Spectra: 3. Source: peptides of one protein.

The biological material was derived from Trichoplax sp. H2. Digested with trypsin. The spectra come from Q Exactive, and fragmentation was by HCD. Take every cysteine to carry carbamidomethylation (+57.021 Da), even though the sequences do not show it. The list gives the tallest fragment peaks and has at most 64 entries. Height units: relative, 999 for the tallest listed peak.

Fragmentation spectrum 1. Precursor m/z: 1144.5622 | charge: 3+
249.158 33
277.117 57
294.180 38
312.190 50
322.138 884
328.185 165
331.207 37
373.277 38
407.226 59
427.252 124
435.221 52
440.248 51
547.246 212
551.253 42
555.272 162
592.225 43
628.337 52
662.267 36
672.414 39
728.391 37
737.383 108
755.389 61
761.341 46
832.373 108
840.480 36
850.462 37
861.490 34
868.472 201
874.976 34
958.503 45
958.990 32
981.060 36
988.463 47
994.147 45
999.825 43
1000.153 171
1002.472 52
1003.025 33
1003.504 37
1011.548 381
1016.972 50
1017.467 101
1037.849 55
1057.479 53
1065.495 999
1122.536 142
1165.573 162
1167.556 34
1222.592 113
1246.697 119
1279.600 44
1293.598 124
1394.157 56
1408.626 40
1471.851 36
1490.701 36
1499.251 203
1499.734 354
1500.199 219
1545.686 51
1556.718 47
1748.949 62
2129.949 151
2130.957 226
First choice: TGYLPLTQDSLIPGPIGYHDYQGIAVDENER
Probability: 0.99
Ion assignments: internal PLT-H2O (294.180); internal PLT (312.190); b3 (322.138); a4 (407.226); b4 (435.221); internal PLTQ (440.248); y4 (547.246); internal PLTQD (555.272); y5 (662.267); b7-H2O (728.391); y6 (761.341); y7 (832.373); y17++ (988.463); y9 (1002.472); b19-H2O++ (1003.504); y18++ (1016.972); y18++ 13C (1017.467); y19++ (1065.495); y23++ (1279.600); y11 (1293.598); y25++ (1394.157); y12 (1408.626); y27-NH3++ (1490.701); y27++ (1499.251); y13 (1545.686); y19 (2129.949); y19 13C (2130.957)

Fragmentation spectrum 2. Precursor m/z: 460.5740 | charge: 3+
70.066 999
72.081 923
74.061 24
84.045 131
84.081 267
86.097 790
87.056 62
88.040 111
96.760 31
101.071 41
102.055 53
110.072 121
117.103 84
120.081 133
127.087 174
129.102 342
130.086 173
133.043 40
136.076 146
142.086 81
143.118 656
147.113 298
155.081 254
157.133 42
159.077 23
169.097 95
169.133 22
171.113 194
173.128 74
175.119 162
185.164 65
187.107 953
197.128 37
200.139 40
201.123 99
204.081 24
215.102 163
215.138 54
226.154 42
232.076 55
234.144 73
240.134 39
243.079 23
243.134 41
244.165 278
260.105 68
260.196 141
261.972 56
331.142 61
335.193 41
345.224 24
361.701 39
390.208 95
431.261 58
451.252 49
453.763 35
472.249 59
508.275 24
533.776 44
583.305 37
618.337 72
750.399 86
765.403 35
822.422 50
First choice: DVVCAIHLHTSK
Probability: 0.99
Ion assignments: imm(V) (72.081); y1++ (74.061); imm(K-NH3) (84.081); imm(L/I) (86.097); a1 (88.040); imm(H) (110.072); y1-H2O (129.102); y1-NH3 (130.086); imm(C(cam)) (133.043); y1 (147.113); a2 (187.107); internal CA-CO (204.081); b2 (215.102); internal CA (232.076); y2 (234.144); internal VC (260.105); internal VCA (331.142); y3 (335.193); y6++ (361.701); y8++ (453.763); y4 (472.249); y9++ (533.776); y10++ (583.305)

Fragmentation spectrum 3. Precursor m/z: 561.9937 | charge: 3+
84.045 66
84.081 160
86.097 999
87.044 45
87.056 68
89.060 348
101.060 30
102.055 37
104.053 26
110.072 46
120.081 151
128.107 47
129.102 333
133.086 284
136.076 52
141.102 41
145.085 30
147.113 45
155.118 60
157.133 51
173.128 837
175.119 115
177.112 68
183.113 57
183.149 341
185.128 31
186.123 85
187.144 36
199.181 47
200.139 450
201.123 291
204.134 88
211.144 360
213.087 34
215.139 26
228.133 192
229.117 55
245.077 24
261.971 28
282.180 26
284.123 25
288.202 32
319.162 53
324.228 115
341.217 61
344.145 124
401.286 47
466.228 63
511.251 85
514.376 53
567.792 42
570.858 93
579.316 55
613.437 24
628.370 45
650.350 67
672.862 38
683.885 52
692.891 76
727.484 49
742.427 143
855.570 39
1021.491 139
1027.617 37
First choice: SIVEDIGDKNVLLLR
Probability: 0.99
Ion assignments: imm(E-H2O) (84.045); imm(K-NH3) (84.081); imm(L/I) (86.097); imm(N) (87.056); imm(E) (102.055); a2 (173.128); y1 (175.119); b2-H2O (183.113); b2 (201.123); b3-H2O (282.180); y2 (288.202); internal VED (344.145); y3 (401.286); y4 (514.376); y10++ (570.858); y5 (613.437); y11++ (628.370); y12-H2O++ (683.885); y12++ (692.891); y6 (727.484); y13++ (742.427); y7 (855.570); y9 (1027.617)

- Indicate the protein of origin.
  Class II aldolase/adducin N-terminal domain-containing protein (TRIADDRAFT_3859, B3RT80, Trichoplax adhaerens).

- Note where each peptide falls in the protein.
  DVVCAIHLHTSK (109-120), TGYLPLTQDSLIPGPIGYHDYQGIAVDENER (129-159), SIVEDIGDKNVLLLR (161-175).

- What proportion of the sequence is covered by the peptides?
  Covered residues: 58/217 (27%).